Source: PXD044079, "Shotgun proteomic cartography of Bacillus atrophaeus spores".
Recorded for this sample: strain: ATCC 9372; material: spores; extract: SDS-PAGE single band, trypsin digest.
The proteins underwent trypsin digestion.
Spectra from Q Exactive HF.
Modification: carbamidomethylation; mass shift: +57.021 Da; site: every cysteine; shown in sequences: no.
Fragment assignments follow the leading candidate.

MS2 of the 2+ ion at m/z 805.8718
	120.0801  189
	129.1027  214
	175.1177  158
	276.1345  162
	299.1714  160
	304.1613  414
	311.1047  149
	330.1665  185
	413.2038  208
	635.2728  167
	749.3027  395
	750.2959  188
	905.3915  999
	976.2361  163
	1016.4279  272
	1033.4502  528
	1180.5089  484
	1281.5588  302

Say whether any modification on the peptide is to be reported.
No, none.

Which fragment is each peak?
175.1177 -> y(1) +R; 304.1613 -> y(2) +E; 635.2728 -> y(5) +SED; 749.3027 -> y(6) +N; 905.3915 -> y(8) +GV; 1033.4502 -> y(9) +Q; 1180.5089 -> y(10) +F; 1281.5588 -> y(11) +T; 330.1665 -> b(3) +ESL; 1016.4279 -> y(9)-NH3; 413.2038 -> b(4)-H2O; 276.1345 -> internal FQ; 120.0801 -> F immonium

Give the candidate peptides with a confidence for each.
{"ESLTFQGVNSEDER": 0.99}